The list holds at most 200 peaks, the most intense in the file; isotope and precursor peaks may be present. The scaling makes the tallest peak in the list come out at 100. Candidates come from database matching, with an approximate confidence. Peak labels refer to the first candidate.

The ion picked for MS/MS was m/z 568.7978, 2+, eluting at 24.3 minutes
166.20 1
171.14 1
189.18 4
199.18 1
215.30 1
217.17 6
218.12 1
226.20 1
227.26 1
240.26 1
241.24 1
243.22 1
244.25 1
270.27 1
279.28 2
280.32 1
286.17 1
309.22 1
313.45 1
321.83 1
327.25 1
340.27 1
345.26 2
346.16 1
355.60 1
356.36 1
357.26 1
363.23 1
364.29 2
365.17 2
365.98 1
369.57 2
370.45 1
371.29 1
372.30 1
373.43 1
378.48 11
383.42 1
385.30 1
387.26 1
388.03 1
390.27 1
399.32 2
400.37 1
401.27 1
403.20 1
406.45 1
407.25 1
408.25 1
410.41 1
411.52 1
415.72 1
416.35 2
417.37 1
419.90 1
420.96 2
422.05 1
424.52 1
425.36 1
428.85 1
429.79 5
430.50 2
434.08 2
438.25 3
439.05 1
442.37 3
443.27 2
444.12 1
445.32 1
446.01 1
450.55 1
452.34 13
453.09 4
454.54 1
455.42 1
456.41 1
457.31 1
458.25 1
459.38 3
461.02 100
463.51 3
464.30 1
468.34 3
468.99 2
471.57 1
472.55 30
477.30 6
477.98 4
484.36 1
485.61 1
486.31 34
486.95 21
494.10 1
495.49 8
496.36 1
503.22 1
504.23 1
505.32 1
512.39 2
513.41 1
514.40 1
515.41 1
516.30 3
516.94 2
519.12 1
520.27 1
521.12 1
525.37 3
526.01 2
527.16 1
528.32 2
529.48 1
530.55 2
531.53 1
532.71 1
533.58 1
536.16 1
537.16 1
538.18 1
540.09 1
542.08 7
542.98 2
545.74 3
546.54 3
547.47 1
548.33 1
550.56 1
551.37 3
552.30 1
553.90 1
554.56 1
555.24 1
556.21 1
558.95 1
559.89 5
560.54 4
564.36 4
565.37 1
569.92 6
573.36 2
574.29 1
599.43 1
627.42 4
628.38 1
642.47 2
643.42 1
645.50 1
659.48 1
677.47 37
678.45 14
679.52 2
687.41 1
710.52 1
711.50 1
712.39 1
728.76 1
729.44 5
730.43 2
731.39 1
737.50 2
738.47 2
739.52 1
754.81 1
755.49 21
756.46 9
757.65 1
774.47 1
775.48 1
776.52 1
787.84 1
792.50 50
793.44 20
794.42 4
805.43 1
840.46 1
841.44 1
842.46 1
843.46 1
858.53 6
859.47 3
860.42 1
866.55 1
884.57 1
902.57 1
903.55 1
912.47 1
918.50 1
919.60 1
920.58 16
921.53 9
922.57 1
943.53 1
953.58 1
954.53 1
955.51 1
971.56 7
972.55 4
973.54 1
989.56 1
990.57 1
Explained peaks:
a2 189.18
b2 217.17
y2 279.28
b4-H2O 442.37
y7 2+ 461.02
b8 2+ 486.31
y8 2+ 525.37
p-H2O 2+ 559.89
y4 564.36
y4 isotope 565.37
b5 573.36
b5 isotope 574.29
y5 677.47
y5 isotope 678.45
b6 729.44
b6 isotope 730.43
y6 792.50
y6 isotope 793.44
b7 858.53
b7 isotope 859.47
y7 920.58
y7 isotope 921.53
b8 971.56
b8 isotope 972.55
Assignment: SEKDLRELF (0.99)
Modifications: none
Chemical formula: C50H81N13O17
Precursor mass error: -5.5 ppm
Intensity explained: 52%
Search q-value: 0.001
Organism: Homo sapiens

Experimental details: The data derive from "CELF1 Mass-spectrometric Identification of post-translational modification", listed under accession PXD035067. Sample species: Homo sapiens. Sample details: strain: MCF-10A; material: cells, GFP-CELF1 immunoprecipitate gel band; genotype: overexpression of GFP-tagged wild-type CELF1; extract: chymotrypsin digest. The proteins had been digested by chymotrypsin. Measured on Orbitrap Fusion Lumos (CID). MS2 resolution: low (0.5 m/z tolerance).